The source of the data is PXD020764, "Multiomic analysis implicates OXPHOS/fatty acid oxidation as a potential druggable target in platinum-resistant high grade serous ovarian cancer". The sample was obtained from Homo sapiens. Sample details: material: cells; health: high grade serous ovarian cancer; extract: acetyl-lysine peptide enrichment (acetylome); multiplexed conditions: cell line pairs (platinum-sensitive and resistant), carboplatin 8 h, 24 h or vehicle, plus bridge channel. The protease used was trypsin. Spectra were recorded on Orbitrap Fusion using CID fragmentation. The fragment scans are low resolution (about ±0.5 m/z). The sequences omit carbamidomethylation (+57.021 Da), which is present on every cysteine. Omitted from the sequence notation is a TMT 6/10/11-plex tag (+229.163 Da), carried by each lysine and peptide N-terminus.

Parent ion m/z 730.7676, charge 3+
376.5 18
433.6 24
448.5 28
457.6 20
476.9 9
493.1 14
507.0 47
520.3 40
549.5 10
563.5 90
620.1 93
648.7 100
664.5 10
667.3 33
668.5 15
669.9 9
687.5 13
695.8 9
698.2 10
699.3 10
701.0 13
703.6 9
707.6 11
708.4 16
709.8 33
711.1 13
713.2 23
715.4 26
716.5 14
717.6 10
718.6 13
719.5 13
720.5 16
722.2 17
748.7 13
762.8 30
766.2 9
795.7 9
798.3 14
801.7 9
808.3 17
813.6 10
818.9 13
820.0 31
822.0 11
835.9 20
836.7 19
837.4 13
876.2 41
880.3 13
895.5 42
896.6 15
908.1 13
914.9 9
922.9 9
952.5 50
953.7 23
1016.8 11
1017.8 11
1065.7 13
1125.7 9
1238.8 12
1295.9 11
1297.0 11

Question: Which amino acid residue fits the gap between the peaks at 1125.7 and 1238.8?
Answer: Taking the difference yields 113.1, in agreement with leucine or isoleucine (L/I), residue mass 113.1.

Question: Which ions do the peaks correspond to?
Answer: 520.3 -> y3+ +SGK | 667.3 -> y4+ +F | 798.3 -> y5+ +M | 895.5 -> y6+ +P | 952.5 -> y7+ +G | 476.9 -> y7++ | 1065.7 -> y8+ +L | 703.6 -> y11++ +QVI | 457.6 -> b6++ | 507.0 -> b7++ +V | 1125.7 -> b8+ +I | 563.5 -> b8++ | 1238.8 -> b9+ +L | 620.1 -> b9++ | 1295.9 -> b10+ +G | 648.7 -> b10++ | 762.8 -> b12++ +PM | 835.9 -> b13++ +F | 908.1 -> b15++ +SG | 668.5 -> y4+ isotope | 896.6 -> y6+ isotope | 953.7 -> y7+ isotope | 1297.0 -> b10+ isotope

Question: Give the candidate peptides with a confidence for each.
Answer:
* TRGQIQVILGPMFSGK (confidence 0.99)